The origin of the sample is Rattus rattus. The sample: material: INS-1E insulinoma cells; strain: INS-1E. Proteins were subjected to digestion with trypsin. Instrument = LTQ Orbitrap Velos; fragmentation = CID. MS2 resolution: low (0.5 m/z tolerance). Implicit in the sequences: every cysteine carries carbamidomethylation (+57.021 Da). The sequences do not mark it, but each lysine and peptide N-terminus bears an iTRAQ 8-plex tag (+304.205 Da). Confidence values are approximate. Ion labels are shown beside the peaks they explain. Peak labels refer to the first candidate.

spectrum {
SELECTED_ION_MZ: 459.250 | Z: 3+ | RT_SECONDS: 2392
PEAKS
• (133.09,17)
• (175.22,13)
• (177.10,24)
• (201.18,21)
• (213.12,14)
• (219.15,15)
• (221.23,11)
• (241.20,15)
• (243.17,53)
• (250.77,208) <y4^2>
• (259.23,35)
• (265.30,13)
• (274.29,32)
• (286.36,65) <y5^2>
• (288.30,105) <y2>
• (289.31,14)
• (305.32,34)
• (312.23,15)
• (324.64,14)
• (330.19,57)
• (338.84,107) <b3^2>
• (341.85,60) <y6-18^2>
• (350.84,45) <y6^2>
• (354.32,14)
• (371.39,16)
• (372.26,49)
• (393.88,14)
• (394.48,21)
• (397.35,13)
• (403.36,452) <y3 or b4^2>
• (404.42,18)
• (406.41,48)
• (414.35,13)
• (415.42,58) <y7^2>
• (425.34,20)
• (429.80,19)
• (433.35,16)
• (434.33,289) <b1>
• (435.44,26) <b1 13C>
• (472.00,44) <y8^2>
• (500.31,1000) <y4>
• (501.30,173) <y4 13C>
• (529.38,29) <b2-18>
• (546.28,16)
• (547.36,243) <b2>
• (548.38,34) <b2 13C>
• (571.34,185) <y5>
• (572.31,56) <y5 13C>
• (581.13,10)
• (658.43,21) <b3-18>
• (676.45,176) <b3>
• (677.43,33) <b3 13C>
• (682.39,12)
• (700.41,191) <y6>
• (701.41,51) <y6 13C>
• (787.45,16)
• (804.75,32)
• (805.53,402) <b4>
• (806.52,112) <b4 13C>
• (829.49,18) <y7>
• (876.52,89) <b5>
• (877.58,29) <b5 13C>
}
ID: ELEEAPDIR [almost certain, 99%]
Modified residues: only the fixed ones
Elemental formula: C52[13C]7H98N15[15N]O21
Intensity explained: 85%
Cleavages seen: 6 of 8
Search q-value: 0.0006
Protein: RNA polymerase II subunit A C-terminal domain phosphatase (Ctdp1, A0A0G2K0J7)
Precursor neutral mass: 1374.728 Da
Stretches of unproven order: P6-D7, I8-R9